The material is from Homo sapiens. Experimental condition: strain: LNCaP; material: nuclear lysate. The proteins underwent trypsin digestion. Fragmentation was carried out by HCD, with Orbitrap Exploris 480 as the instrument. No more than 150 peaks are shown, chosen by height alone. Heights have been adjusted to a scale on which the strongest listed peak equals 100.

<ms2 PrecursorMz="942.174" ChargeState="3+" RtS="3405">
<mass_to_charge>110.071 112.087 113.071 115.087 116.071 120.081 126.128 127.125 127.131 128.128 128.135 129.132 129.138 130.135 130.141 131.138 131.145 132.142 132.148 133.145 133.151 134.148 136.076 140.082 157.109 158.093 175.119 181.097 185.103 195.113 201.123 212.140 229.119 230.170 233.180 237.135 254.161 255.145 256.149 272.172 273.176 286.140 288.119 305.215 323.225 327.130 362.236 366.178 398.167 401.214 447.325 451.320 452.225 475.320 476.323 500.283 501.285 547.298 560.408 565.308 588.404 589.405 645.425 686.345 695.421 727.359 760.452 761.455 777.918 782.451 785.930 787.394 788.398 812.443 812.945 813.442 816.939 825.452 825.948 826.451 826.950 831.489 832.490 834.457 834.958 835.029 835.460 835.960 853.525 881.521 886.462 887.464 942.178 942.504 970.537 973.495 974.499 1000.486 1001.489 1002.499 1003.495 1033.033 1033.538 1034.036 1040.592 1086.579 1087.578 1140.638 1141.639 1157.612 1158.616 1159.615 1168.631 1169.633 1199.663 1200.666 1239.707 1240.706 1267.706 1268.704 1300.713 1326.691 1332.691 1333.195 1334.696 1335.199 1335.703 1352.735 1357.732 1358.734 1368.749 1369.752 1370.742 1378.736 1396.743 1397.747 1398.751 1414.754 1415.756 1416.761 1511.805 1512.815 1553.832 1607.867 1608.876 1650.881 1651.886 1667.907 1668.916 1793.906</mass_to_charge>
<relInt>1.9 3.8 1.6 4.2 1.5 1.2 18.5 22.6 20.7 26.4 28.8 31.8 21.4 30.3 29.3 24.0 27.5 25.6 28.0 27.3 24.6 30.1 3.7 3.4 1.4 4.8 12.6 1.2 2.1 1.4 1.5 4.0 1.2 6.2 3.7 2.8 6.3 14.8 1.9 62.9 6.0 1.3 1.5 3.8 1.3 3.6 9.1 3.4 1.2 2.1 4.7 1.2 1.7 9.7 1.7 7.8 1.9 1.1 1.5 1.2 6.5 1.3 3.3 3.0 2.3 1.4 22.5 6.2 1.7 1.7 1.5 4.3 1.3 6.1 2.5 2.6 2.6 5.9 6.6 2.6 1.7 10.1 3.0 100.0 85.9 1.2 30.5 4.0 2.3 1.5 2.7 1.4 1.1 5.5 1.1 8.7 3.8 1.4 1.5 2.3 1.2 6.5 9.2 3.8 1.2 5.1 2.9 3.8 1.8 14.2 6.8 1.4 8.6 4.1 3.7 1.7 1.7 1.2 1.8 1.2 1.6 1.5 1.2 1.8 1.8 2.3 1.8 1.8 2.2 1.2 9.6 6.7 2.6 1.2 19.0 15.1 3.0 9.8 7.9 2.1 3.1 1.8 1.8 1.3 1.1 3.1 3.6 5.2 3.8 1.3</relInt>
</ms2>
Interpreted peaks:
  175.119 y1
  272.172 y2
  401.214 y3
  500.283 y4
  686.345 y6
  787.394 y7
  886.462 y8
  973.495 y9
  1086.579 y10
  1199.663 y11
  1300.713 y12
  1357.732 y13
  1414.754 y14
  785.930 y15²⁺
  1667.907 y16
  834.457 y16²⁺
  1033.033 y20²⁺
  362.236 b1
  475.320 b2
  588.404 b3
  645.425 b4
  760.452 b5
  831.489 b6
  1157.612 b9
  157.109 y1-H2O
  158.093 y1-NH3
  254.161 y2-H2O
  255.145 y2-NH3
  1396.743 y14-H2O
  1553.832 y15-NH3
  1650.881 y16-NH3
  825.452 y16-H2O²⁺
  825.948 y16-NH3²⁺
  447.325 a2
  560.408 a3
  942.178 parent³⁺
  201.123 int(LS)
  229.119 int(EV)
  286.140 int(LGD)
  288.119 int(TGE)
  327.130 int(PND)
  398.167 int(DAPN)
  112.087 imm. R-NH3
  305.215 cleaved tag
  126.128 reporter ion
  127.125 reporter ion
  127.131 reporter ion
  128.128 reporter ion
  128.135 reporter ion
  129.132 reporter ion
  129.138 reporter ion
  130.135 reporter ion
  130.141 reporter ion
  131.138 reporter ion
  131.145 reporter ion
  132.142 reporter ion
  132.148 reporter ion
  133.145 reporter ion
  133.151 reporter ion
  134.148 reporter ion
  256.149 y2-NH3 isotope
  273.176 y2 isotope
  476.323 b2 isotope
  501.285 y4 isotope
  589.405 b3 isotope
  761.455 b5 isotope
  788.398 y7 isotope
  826.451 y16-NH3²⁺ isotope
  826.950 y16-NH3²⁺ 2nd isotope
  832.490 b6 isotope
  834.958 y16²⁺ isotope
  835.460 y16²⁺ 2nd isotope
  835.960 y16²⁺ 3rd isotope
  887.464 y8 isotope
  974.499 y9 isotope
  1033.538 y20²⁺ isotope
  1034.036 y20²⁺ 2nd isotope
  1087.578 y10 isotope
  1158.616 b9 isotope
  1159.615 b9 2nd isotope
  1200.666 y11 isotope
  1358.734 y13 isotope
  1397.747 y14-H2O isotope
  1398.751 y14-H2O 2nd isotope
  1415.756 y14 isotope
  1416.761 y14 2nd isotope
  1651.886 y16-NH3 isotope
  1668.916 y16 isotope
Peptide call: [TMTpro]-GLLGDAPNDPRGGTLLSVTGEVEPR
Confidence in the match: 0.99
Chemical formula: C115[13C]7H203N33[15N]2O41; Matched intensity: 87%; Bonds covered: 21 of 24; Residues whose order the peaks leave open: P7-D9, G20-E21